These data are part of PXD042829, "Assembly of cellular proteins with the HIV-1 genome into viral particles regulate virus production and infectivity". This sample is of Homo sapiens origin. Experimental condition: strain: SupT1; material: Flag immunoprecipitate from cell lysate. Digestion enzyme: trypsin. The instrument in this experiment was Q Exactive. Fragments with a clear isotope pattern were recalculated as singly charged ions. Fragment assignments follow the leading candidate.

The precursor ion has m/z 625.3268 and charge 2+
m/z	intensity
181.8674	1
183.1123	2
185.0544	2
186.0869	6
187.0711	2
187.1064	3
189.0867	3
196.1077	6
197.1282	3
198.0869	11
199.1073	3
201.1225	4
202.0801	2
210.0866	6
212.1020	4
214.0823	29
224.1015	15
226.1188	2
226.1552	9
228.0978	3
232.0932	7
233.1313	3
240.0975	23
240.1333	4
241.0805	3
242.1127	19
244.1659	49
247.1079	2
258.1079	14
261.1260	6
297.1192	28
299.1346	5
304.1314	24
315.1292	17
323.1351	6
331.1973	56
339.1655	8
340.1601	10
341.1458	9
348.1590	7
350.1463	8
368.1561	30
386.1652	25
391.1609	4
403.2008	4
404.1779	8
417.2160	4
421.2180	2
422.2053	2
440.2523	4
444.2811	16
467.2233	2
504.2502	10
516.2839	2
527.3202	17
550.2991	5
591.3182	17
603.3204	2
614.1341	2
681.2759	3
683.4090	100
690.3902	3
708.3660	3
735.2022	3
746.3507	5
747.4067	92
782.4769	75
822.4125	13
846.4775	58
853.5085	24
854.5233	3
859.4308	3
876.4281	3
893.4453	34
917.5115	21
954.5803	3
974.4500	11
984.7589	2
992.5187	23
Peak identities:
244.1659  y2 +PK
331.1973  y3 +S
444.2811  y4 +I
591.3182  y5 +M(ox)
690.3902  y6 +V
747.4067  y7 +G
846.4775  y8 +V
917.5115  y9 +A
232.0932  b3 +SGS
404.1779  b5 +TA
226.1552  y2-H2O
527.3202  y5-CH4SO
683.4090  y7-CH4SO
782.4769  y8-CH4SO
214.0823  b3-H2O
315.1292  b4-H2O
386.1652  b5-H2O
304.1314  int(GVM(ox))
348.1590  int(M(ox)IS)
403.2008  int(VGVM(ox))
417.2160  int(GVM(ox)I)
Candidate sequences:
  SGSTAVGVM(ox)ISPK (firm)
Modified residues: oxidation on M9 | Chemical formula: C52H92N14O19S | Monoisotopic mass: 1248.6384 Da | Error: +0.5 ppm | Explained intensity: 60% | Backbone bonds with an ion: 9 of 12 | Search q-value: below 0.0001 | Protein: Protein phosphatase 1B (PPM1B, O75688) | Organism: Homo sapiens | Neutral mass: 1248.639 Da | Order not fixed by the main ion series: S1-S3, P12-K13